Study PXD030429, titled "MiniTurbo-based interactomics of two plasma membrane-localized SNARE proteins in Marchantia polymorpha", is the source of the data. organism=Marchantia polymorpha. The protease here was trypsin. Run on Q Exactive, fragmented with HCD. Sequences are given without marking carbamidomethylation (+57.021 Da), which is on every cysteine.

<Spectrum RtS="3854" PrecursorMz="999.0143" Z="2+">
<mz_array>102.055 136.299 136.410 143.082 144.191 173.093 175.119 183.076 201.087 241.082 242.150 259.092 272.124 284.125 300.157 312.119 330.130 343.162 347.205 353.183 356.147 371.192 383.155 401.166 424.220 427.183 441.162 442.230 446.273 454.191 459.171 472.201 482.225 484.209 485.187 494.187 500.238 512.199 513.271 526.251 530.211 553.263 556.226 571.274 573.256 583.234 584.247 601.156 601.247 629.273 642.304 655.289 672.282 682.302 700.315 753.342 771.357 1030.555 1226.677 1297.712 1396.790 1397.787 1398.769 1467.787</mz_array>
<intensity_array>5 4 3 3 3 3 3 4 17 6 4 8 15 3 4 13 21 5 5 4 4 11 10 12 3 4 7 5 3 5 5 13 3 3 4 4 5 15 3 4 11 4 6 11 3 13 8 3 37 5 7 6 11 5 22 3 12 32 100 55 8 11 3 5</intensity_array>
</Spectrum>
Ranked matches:
- EAEEAAVAPVPGETTVVTAR	0.99
PTMs: none | Calculated monoisotopic mass: 1996.0113 Da | Share of listed intensity explained: 74% | Bonds covered: 11 of 19 | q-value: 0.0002 | Order not shown by the fragments: E1-A2, P9-V10, P11-V16, T18-A19
Explained peaks:
- 102.055: a1
- 143.082: int(AA)
- 173.093: a2
- 175.119: y1
- 183.076: b2-H2O
- 201.087: b2
- 241.082: int(EE-H2O)
- 242.150: int(AAV)
- 259.092: int(EE)
- 272.124: int(EAA)
- 284.125: int(PGE)
- 312.119: b3-H2O
- 330.130: b3
- 347.205: y3
- 371.192: int(EAAV)
- 401.166: int(AEEA)
- 441.162: b4-H2O
- 446.273: y4
- 459.171: b4
- 512.199: b5-H2O
- 530.211: b5
- 573.256: a6
- 583.234: b6-H2O
- 601.247: b6
- 682.302: b7-H2O
- 700.315: b7
- 753.342: b8-H2O
- 771.357: b8
- 1030.555: y10
- 1226.677: y12
- 1297.712: y13
- 1396.790: y14
- 1397.787: y14 iso1